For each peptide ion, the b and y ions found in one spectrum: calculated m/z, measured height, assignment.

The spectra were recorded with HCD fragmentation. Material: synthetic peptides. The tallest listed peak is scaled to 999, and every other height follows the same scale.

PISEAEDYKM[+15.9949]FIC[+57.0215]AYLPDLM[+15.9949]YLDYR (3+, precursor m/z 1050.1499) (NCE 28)
175.119 -- 49 (y1)
211.144 -- 117 (b2)
298.176 -- 59 (b3)
338.182 -- 200 (y2)
427.219 -- 73 (b4)
498.256 -- 50 (b5)
566.293 -- 48 (y4)
601.282 -- 286 (y9²⁺)
627.298 -- 76 (b6)
657.824 -- 63 (y10²⁺)
742.325 -- 109 (b7)
800.855 -- 66 (b13²⁺)
836.373 -- 148 (b14²⁺)
876.392 -- 62 (y6)
905.389 -- 81 (b8)
917.905 -- 127 (b15²⁺)
974.447 -- 48 (b16²⁺)
989.476 -- 50 (y7)
1033.484 -- 58 (b9)
1104.503 -- 62 (y8)
1201.556 -- 999 (y9)
1314.640 -- 131 (y10)
1440.672 -- 74 (b12)
1477.703 -- 72 (y11)
1548.740 -- 44 (y12)
1708.771 -- 64 (y13)

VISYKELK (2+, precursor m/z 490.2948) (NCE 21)
147.113 -- 81 (y1)
213.160 -- 358 (b2)
260.197 -- 82 (y2)
300.192 -- 29 (b3)
384.219 -- 206 (y6²⁺)
389.239 -- 25 (y3)
440.761 -- 189 (y7²⁺)
517.334 -- 26 (y4)
680.398 -- 60 (y5)
720.393 -- 70 (b6)
767.430 -- 999 (y6)
833.477 -- 63 (b7)
880.514 -- 46 (y7)

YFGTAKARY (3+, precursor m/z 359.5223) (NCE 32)
182.081 -- 31 (y1)
269.161 -- 130 (y4²⁺)
304.679 -- 349 (y5²⁺)
311.139 -- 33 (b2)
338.182 -- 118 (y2)
355.203 -- 359 (y6²⁺)
368.160 -- 6 (b3)
383.714 -- 811 (y7²⁺)
409.219 -- 999 (y3)
448.243 -- 232 (b8²⁺)
457.248 -- 423 (y8²⁺)
537.314 -- 880 (y4)
608.352 -- 970 (y5)
709.399 -- 313 (y6)
766.421 -- 525 (y7)

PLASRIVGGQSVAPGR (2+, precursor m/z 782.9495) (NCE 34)
175.119 -- 999 (y1)
211.144 -- 526 (b2)
282.181 -- 202 (b3)
329.193 -- 793 (y3)
400.230 -- 459 (y4)
525.314 -- 362 (b5)
533.804 -- 190 (b11²⁺)
586.331 -- 248 (y6)
677.881 -- 214 (y14²⁺)
771.411 -- 233 (y8)
828.432 -- 554 (y9)
927.501 -- 726 (y10)
1040.585 -- 590 (y11)
1066.600 -- 190 (b11)
1165.669 -- 199 (b12)
1236.706 -- 694 (b13)
1390.780 -- 210 (b15)

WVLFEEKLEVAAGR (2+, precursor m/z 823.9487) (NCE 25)
175.119 -- 48 (y1)
232.140 -- 45 (y2)
286.155 -- 394 (b2)
303.178 -- 78 (y3)
374.215 -- 137 (y4)
399.239 -- 236 (b3)
473.283 -- 147 (y5)
546.307 -- 54 (b4)
551.299 -- 29 (y10²⁺)
602.326 -- 226 (y6)
624.833 -- 330 (y11²⁺)
675.350 -- 52 (b5)
681.375 -- 999 (y12²⁺)
715.410 -- 275 (y7)
730.909 -- 159 (y13²⁺)
804.393 -- 54 (b6)
843.505 -- 170 (y8)
932.488 -- 43 (b7)
972.547 -- 266 (y9)
1045.572 -- 67 (b8)
1101.590 -- 296 (y10)
1174.614 -- 62 (b9)
1248.658 -- 341 (y11)
1273.683 -- 59 (b10)
1344.720 -- 29 (b11)
1361.742 -- 375 (y12)

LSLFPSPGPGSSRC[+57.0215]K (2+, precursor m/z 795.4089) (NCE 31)
147.113 -- 16 (y1)
201.123 -- 88 (b2)
307.143 -- 10 (y2)
314.207 -- 199 (b3)
396.195 -- 38 (y7²⁺)
424.706 -- 25 (y8²⁺)
461.276 -- 62 (b4)
463.245 -- 10 (y3)
473.232 -- 462 (y9²⁺)
516.748 -- 81 (y10²⁺)
550.277 -- 17 (y4)
558.329 -- 8 (b5)
565.275 -- 506 (y11²⁺)
637.309 -- 11 (y5)
638.809 -- 270 (y12²⁺)
645.361 -- 16 (b6)
694.330 -- 8 (y6)
695.351 -- 49 (y13²⁺)
722.356 -- 4 (b14²⁺)
738.867 -- 50 (y14²⁺)
791.383 -- 75 (y7)
848.404 -- 56 (y8)
945.457 -- 347 (y9)
1032.489 -- 118 (y10)
1129.542 -- 999 (y11)
1276.610 -- 71 (y12)
1283.674 -- 5 (b13)
1389.694 -- 15 (y13)